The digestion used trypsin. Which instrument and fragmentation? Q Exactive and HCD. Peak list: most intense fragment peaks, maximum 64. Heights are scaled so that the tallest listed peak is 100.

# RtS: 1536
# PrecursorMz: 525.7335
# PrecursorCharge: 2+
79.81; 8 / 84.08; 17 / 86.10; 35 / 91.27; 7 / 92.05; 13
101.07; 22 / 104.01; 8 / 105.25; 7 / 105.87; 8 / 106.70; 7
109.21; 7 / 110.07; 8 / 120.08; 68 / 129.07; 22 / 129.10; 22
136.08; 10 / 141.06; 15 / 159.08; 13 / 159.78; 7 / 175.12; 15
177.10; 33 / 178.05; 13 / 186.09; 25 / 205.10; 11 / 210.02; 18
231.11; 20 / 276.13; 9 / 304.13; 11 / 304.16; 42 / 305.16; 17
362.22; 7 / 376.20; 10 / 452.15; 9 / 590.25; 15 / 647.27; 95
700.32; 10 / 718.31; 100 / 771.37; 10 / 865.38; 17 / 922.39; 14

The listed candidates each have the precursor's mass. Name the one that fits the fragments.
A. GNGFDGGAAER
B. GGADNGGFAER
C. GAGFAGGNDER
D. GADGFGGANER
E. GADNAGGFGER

Choose C, GAGFAGGNDER. How many b and y ions does each candidate match? 2 for A, 4 for B, 9 for C, 4 for D and 4 for E.

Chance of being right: 99%
Interpreted peaks: y(1) at 175.12 | y(2) at 304.16 | y(5) at 590.25 | y(6) at 647.27 | y(7) at 718.31 | y(8) at 865.38 | y(9) at 922.39 | b(2) at 129.07 | b(3) at 186.09 | a(2) at 101.07 | internal GF-CO at 177.10 | internal GF at 205.10 | internal AGF at 276.13 | immonium F at 120.08